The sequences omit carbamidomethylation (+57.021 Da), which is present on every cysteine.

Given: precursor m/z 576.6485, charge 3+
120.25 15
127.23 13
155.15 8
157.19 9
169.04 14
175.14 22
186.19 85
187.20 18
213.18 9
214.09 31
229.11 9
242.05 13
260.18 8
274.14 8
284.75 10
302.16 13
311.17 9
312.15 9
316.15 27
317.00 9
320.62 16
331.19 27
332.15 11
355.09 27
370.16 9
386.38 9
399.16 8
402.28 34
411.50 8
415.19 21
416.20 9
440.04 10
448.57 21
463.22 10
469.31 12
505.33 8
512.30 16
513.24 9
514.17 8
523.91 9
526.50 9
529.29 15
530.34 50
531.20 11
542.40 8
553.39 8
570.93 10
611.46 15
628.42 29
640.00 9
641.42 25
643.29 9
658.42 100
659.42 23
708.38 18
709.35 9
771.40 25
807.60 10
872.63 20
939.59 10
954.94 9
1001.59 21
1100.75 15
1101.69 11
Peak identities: 157.19 -> y1-H2O; 175.14 -> y1; 186.19 -> a2; 214.09 -> b2; 274.14 -> y2; 331.19 -> y3; 386.38 -> y7(2+); 399.16 -> b4-NH3; 402.28 -> y4; 512.30 -> b5-NH3 or y5-H2O; 529.29 -> b5; 530.34 -> y5; 531.20 -> y5 iso1; 570.93 -> p-H2O(3+); 628.42 -> b6; 658.42 -> y6; 659.42 -> y6 iso1; 771.40 -> y7; 807.60 -> y15(2+); 872.63 -> y8; 1001.59 -> y9; 1100.75 -> y10; 1101.69 -> y10 iso1
First choice: NVSDLVVETLQQAGVR
How sure: 99%
Molecular formula: C73H126N22O26; Explained intensity: 54%; Source protein: Pyruvate dehydrogenase [ubiquinone] (poxB, A0AAX3WMM7); Residues: 5-20; Species: Methylorubrum extorquens; Order not fixed by the main ion series: S3-L5

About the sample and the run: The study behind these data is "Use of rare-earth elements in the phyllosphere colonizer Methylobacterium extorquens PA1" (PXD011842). The sample under study is from Methylorubrum extorquens PA1. Experimental condition: strain: PA1; material: bacterial cells. Enzyme: trypsin. Acquisition details: instrument Orbitrap Fusion, fragmentation HCD. Low-resolution MS/MS; allow 0.5 m/z on fragment masses.